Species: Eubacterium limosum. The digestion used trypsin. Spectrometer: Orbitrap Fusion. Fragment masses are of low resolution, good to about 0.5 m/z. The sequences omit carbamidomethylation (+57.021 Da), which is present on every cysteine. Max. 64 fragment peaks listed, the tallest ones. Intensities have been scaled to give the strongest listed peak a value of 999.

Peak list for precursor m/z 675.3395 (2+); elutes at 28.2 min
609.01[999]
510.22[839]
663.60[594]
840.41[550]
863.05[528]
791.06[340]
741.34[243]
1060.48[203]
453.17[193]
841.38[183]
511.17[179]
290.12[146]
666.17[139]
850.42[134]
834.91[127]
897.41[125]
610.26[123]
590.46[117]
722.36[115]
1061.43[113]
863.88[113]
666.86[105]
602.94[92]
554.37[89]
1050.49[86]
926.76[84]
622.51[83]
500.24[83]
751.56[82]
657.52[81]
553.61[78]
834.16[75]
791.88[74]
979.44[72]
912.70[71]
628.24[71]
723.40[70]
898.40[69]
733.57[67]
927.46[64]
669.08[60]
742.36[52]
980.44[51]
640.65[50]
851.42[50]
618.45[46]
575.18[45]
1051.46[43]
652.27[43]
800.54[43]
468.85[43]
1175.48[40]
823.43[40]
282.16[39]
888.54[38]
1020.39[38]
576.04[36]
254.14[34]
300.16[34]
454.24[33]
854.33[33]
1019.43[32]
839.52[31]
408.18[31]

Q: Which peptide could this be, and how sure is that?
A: {"GIEAEQIVGYDR": 0.99}

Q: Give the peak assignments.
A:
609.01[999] ?
510.22[839] y4
663.60[594] ?
840.41[550] b8
863.05[528] ?
791.06[340] ?
741.34[243] b7
1060.48[203] b10
453.17[193] y3
841.38[183] b8+i
511.17[179] y4+i
290.12[146] y2
666.17[139] p-H2O²⁺
850.42[134] y7
834.91[127] ?
897.41[125] b9
610.26[123] b6-H2O
590.46[117] y10²⁺
722.36[115] y6
1061.43[113] b10+i
863.88[113] ?
666.86[105] ?
602.94[92] ?
554.37[89] ?
1050.49[86] y9
926.76[84] ?
622.51[83] ?
500.24[83] b5
751.56[82] ?
657.52[81] ?
553.61[78] ?
834.16[75] ?
791.88[74] ?
979.44[72] y8
912.70[71] ?
628.24[71] b6
723.40[70] ?
898.40[69] b9+i
733.57[67] ?
927.46[64] ?
669.08[60] ?
742.36[52] b7+i
980.44[51] y8+i
640.65[50] ?
851.42[50] y7+i
618.45[46] ?
575.18[45] ?
1051.46[43] y9+i
652.27[43] ?
800.54[43] ?
468.85[43] ?
1175.48[40] b11
823.43[40] b8-NH3
282.16[39] b3-H2O
888.54[38] ?
1020.39[38] ?
576.04[36] ?
254.14[34] ?
300.16[34] b3
454.24[33] y3+i
854.33[33] ?
1019.43[32] ?
839.52[31] ?
408.18[31] ?